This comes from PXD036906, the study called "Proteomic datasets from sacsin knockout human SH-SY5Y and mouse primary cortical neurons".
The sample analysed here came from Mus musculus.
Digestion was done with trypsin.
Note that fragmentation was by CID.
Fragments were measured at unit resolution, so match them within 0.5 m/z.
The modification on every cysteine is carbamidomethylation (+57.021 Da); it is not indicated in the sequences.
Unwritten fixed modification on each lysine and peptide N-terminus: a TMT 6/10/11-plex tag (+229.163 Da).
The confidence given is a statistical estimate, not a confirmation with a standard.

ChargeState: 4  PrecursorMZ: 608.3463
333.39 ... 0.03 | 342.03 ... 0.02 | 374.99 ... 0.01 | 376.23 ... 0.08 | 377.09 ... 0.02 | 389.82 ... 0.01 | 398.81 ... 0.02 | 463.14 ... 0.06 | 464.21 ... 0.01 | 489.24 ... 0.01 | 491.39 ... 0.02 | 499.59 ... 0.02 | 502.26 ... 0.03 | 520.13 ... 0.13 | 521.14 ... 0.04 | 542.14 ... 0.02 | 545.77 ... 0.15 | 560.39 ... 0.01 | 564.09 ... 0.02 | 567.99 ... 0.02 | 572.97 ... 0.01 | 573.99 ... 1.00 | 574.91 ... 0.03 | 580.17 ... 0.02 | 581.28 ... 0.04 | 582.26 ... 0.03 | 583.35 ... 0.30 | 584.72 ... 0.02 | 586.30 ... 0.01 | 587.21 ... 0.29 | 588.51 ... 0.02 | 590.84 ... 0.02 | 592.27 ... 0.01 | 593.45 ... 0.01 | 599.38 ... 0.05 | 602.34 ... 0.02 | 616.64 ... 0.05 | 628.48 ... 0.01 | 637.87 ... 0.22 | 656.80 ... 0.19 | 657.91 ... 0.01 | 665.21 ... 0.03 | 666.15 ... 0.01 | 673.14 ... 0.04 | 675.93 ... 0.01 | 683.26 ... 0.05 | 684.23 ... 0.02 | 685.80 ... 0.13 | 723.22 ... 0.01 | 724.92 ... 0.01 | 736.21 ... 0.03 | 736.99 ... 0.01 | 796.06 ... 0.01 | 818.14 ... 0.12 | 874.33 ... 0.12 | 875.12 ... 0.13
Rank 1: DKPANVQPYYLYGSK (99%)
Modified residues: only the fixed ones
Formula: C105[13C]12H179N22[15N]3O30
Calculated monoisotopic mass: 2429.3563 Da
Explained intensity: 19%
Source protein: Cytoplasmic FMR1-interacting protein 2 (Cyfip2, Q5SQX6)
Protein positions: 877-891
Species: Mus musculus
What each peak is:
y3	520.13
b10^2	818.14
b11^2	874.33
y1	376.23
y2	463.14
y4	683.26
y3+i	521.14
y3-18	502.26
b9^2	736.21
y4^2	342.03
y1+i	377.09
y4+i	684.23
y2+i	464.21